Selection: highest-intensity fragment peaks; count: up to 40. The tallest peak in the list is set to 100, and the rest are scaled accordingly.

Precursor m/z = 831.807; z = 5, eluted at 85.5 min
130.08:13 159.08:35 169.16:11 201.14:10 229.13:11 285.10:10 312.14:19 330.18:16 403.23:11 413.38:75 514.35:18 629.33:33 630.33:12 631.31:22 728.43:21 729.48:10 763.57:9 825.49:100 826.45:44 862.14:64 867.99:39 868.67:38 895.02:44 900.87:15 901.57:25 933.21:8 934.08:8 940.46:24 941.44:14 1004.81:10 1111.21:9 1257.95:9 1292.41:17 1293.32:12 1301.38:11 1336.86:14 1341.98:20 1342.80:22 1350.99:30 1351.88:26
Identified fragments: 514.35 y4, 629.33 y5 +D, 728.43 y6 +V, 825.49 y7 +P, 413.38 y7^2, 940.46 y8 +D, 1004.81 b16^2, 1257.95 b20^2, 1301.38 b21^2 +S, 867.99 b21^3, 1350.99 b22^2 +V, 900.87 b22^3, 933.21 b23^3 +P, 1111.21 b27^3, 1292.41 b21-H2O^2, 159.08 W immonium, 630.33 y5 iso1, 729.48 y6 iso1, 826.45 y7 iso1, 941.44 y8 iso1
Peptide call: LLLHLEELQMEHDIRHYDLDSVPMTWDPVDQNPR
Assignment confidence: good, 90%
Theoretical neutral mass: 4153.9990 Da | Organism: Mus musculus | Residues the ladder does not order: L1-H16, Y17-D20, M24-W26, Q31-R34

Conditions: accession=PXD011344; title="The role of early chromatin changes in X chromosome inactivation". Sample species: Mus musculus. Sample details: strain: TX1072 female embryonic stem cell line or derived clone; material: embryonic stem cell nuclear extract; extract: anti-FLAG immunoprecipitation, on-bead digest. The proteins had been digested by trypsin. The instrument in this experiment was Orbitrap Fusion; ions were fragmented by HCD. The fragment scans are low resolution (about ±0.5 m/z).